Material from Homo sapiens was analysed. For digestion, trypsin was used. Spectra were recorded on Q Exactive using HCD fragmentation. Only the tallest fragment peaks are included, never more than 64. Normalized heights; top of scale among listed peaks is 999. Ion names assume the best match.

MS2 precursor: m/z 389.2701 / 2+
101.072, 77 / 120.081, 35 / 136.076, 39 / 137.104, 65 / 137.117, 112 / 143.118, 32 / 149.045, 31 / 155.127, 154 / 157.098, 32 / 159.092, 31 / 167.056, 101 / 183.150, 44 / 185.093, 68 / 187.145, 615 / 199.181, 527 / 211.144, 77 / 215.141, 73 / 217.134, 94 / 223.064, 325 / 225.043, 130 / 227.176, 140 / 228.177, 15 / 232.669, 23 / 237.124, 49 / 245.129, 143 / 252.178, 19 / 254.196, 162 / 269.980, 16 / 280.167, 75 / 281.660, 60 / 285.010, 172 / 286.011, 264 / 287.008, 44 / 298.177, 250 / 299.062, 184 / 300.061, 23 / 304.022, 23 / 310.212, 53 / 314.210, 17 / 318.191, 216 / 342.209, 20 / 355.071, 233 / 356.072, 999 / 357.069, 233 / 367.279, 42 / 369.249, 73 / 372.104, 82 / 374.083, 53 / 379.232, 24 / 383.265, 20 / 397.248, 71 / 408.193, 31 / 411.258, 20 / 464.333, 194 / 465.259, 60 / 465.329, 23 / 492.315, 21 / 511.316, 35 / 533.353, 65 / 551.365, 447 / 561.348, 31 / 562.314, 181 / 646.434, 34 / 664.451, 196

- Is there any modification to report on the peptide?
  Yes, record a heavy SILAC label on K7.

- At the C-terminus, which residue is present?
  Residue: lysine (K).

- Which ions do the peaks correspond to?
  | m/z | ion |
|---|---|
| 137.117 | y1-H2O |
| 155.127 | y1 |
| 199.181 | a2 |
| 227.176 | b2 |
| 228.177 | b2 isotope |
| 232.669 | y4^2 |
| 254.196 | y2 |
| 280.167 | internal LSP-H2O |
| 298.177 | internal LSP |
| 310.212 | internal PLV |
| 314.210 | b3 |
| 367.279 | y3 |
| 383.265 | a4 |
| 397.248 | internal SPLV |
| 411.258 | b4 |
| 464.333 | y4 |
| 533.353 | y5-H2O |
| 551.365 | y5 |
| 646.434 | y6-H2O |
| 664.451 | y6 |

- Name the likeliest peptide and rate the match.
  LLSPLVK[Label:13C(6)15N(2)] (strong, 85%); or ILSPLVK[Label:13C(6)15N(2)] (very weak, 10%)
The I/L forms fit the peaks equally well.